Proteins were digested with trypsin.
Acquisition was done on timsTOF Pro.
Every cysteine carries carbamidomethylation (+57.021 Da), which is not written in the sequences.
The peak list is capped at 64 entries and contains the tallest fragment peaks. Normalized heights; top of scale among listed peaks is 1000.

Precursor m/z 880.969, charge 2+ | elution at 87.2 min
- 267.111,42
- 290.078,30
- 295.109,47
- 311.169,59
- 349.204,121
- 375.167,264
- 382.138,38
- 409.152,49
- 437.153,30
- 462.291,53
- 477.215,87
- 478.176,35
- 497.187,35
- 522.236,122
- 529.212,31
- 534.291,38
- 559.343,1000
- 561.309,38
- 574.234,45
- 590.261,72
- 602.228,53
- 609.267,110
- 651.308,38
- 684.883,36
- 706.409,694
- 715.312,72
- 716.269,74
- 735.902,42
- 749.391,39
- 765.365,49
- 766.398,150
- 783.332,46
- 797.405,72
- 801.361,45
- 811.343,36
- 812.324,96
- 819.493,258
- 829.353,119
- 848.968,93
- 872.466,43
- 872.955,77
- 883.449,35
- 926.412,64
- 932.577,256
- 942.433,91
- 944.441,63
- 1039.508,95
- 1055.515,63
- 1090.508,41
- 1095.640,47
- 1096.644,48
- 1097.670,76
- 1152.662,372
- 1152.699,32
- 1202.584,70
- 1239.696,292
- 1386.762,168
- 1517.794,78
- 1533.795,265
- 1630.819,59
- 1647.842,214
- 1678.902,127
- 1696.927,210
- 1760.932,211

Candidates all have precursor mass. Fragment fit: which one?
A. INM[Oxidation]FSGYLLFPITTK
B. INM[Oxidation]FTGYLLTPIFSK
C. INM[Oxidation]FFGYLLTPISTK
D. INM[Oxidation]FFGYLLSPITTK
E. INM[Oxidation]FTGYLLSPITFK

INM[Oxidation]FSGYLLFPITTK, candidate A.

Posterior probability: 99%
Fragment matches: internal M[Oxidation]F (295.109) | b3-CH4SO (311.169) | y3 (349.204) | b3 (375.167) | internal M[Oxidation]FS (382.138) | internal NM[Oxidation]F (409.152) | y4 (462.291) | b4 (522.236) | y5 (559.343) | b5 (609.267) | y12-H2O²⁺ (684.883) | y6 (706.409) | a7 (801.361) | b7-H2O (811.343) | b7-NH3 (812.324) | y7 (819.493) | b7 (829.353) | p-CH4SO²⁺ (848.968) | y8 (932.577) | b8 (942.433) | b9 (1055.515) | y9 (1095.640) | y9+i (1096.644) | y10 (1152.662) | b10 (1202.584) | y11 (1239.696) | y12 (1386.762) | y13 (1533.795) | y14-NH3 (1630.819) | y14 (1647.842)